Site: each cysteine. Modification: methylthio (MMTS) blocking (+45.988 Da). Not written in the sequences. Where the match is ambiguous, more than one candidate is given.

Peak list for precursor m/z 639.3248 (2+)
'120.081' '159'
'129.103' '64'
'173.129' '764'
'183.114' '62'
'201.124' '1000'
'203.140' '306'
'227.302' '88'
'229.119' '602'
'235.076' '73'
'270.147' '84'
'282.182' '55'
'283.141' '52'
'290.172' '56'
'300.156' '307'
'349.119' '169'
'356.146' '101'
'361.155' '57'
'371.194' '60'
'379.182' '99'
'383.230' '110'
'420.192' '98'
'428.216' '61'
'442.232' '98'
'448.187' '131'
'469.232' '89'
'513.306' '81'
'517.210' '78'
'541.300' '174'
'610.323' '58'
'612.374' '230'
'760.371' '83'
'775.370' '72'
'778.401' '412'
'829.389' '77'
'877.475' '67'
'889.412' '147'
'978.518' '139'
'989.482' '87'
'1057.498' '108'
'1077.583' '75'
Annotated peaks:
203.14 y2 +LA
290.17 y3 +S
229.12 b2 +VE
300.16 b3 +A
371.19 b4 +A
428.22 b5 +G
541.30 b6 +L
775.37 b8 +SM(+15.99)
889.41 b9 +N
610.32 b7-H2O
1057.50 b11-H2O
201.12 a2
513.31 a6
235.08 int SM(+15.99)
349.12 int SM(+15.99)N
361.16 int M(+15.99)NV
448.19 int SM(+15.99)NV
What it could be:
  VEAAGLSM(+15.99)NVSLA (confidence 0.99)
Elemental formula: C53H92N14O20S; Explained intensity: 52%; Cleavages seen: 9 of 12; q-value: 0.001; Precursor neutral mass: 1276.635 Da; Termini: one end was not made by the enzyme; Order not shown by the fragments: V1-E2, S7-M8, L12-A13

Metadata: The sample was taken from Arabidopsis thaliana. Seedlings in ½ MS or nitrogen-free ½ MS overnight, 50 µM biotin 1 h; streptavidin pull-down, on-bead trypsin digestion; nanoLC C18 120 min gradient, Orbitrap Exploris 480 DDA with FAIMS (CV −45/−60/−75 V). The sample: strain: Col-0; material: seedlings, 7-day-old; extract: streptavidin pull-down of biotinylated proteins, on-bead trypsin digest. Proteolysis was carried out with trypsin. Instrument = Orbitrap Exploris 480; fragmentation = HCD.